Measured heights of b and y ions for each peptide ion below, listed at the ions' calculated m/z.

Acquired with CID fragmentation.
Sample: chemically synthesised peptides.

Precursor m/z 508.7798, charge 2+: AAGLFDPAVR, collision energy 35
m/z 175.119 I 3 (y1)
m/z 200.103 I 10 (b3)
m/z 313.187 I 27 (b4)
m/z 352.690 I 2 (y6++)
m/z 409.232 I 3 (y7++)
m/z 437.743 I 18 (y8++)
m/z 442.277 I 24 (y4)
m/z 460.255 I 16 (b5)
m/z 473.261 I 4 (y9++)
m/z 557.304 I 35 (y5)
m/z 575.282 I 13 (b6)
m/z 704.373 I 100 (y6)
m/z 817.457 I 3 (y7)
m/z 842.441 I 4 (b9)
m/z 874.478 I 17 (y8)

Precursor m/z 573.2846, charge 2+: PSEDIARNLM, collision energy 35
m/z 185.092 I 7 (b2)
m/z 263.142 I 7 (y2)
m/z 314.135 I 9 (b3)
m/z 377.185 I 3 (y3)
m/z 385.196 I 3 (b7++)
m/z 429.162 I 40 (b4)
m/z 442.217 I 61 (b8++)
m/z 481.242 I 13 (y8++)
m/z 498.759 I 100 (b9++)
m/z 524.758 I 6 (y9++)
m/z 533.286 I 28 (y4)
m/z 542.246 I 39 (b5)
m/z 604.324 I 49 (y5)
m/z 613.283 I 6 (b6)
m/z 717.408 I 34 (y6)
m/z 769.384 I 18 (b7)
m/z 832.435 I 21 (y7)
m/z 883.427 I 25 (b8)
m/z 961.477 I 25 (y8)
m/z 996.511 I 15 (b9)
m/z 1048.509 I 15 (y9)

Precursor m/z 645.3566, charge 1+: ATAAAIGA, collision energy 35
m/z 315.166 I 3 (b4)
m/z 331.198 I 2 (y4)
m/z 386.203 I 24 (b5)
m/z 402.235 I 2 (y5)
m/z 473.272 I 3 (y6)
m/z 499.287 I 100 (b6)
m/z 556.309 I 28 (b7)

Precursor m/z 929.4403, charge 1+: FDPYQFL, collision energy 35
m/z 407.229 I 4 (y3)
m/z 523.219 I 1 (b4)
m/z 651.277 I 47 (b5)
m/z 667.345 I 77 (y5)
m/z 782.372 I 1 (y6)
m/z 798.346 I 100 (b6)

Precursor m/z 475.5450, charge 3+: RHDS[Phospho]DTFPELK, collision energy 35
m/z 147.113 I 11 (y1)
m/z 147.587 I 4 (b2++)
m/z 195.123 I 1 (y3++)
m/z 205.101 I 14 (b3++)
m/z 243.650 I 32 (y4++)
m/z 260.197 I 82 (y2)
m/z 288.600 I 20 (b4++)
m/z 294.167 I 24 (b2)
m/z 317.184 I 15 (y5++)
m/z 346.113 I 28 (b5++)
m/z 367.708 I 10 (y6++)
m/z 389.239 I 19 (y3)
m/z 396.637 I 54 (b6++)
m/z 409.194 I 20 (b3)
m/z 425.221 I 17 (y7++)
m/z 470.171 I 73 (b7++)
m/z 486.292 I 100 (y4)
m/z 508.720 I 5 (y8++)
m/z 518.698 I 17 (b8++)
m/z 566.234 I 19 (y9++)
m/z 576.193 I 30 (b4)
m/z 583.219 I 72 (b9++)
m/z 633.361 I 42 (y5)
m/z 634.763 I 24 (y10++)
m/z 639.761 I 7 (b10++)
m/z 691.220 I 13 (b5)
m/z 734.408 I 15 (y6)
m/z 792.267 I 18 (b6)
m/z 849.435 I 4 (y7)
m/z 939.336 I 17 (b7)
m/z 1165.431 I 2 (b9)